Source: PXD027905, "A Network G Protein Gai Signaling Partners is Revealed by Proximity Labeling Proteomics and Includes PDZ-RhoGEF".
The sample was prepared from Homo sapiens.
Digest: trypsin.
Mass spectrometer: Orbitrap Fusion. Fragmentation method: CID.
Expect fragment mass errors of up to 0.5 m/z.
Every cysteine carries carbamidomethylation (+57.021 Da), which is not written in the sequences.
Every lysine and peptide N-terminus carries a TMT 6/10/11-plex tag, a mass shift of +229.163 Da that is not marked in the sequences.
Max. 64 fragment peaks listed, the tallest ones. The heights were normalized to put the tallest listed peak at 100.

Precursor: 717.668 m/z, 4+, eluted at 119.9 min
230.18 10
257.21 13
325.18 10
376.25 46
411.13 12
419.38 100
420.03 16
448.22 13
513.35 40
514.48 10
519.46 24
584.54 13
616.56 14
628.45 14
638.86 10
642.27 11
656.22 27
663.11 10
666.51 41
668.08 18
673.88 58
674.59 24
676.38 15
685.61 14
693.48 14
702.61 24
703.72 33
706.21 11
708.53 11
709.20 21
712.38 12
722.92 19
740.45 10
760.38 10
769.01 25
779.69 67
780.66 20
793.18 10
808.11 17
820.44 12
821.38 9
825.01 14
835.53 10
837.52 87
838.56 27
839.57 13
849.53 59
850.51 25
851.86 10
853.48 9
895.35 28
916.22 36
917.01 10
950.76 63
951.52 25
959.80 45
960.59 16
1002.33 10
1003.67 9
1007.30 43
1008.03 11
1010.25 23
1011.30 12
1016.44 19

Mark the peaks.
257.21 y2²⁺
376.25 y1
419.38 y5²⁺
513.35 y2
514.48 y2 isotope
519.46 y7²⁺
666.51 b11²⁺
673.88 y17³⁺
712.38 b5 or y11²⁺
722.92 b12²⁺
740.45 y4
769.01 y12²⁺
779.69 b13²⁺
808.11 b14²⁺
837.52 y5
838.56 y5 isotope
849.53 b6
850.51 b6 isotope
916.22 b16²⁺
950.76 y6 or b17-H2O²⁺
959.80 b17²⁺
1003.67 b8
1007.30 b18-H2O²⁺
1010.25 y17²⁺

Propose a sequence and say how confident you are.
GLAIQHPGTQVLIGTDSIPNLHK
Est. probability: 99%

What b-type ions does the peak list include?
b6, b8, b11, b12, b13, b14, b16 and b17.

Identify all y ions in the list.
y1, y2, y4, y5, y7, y12 and y17.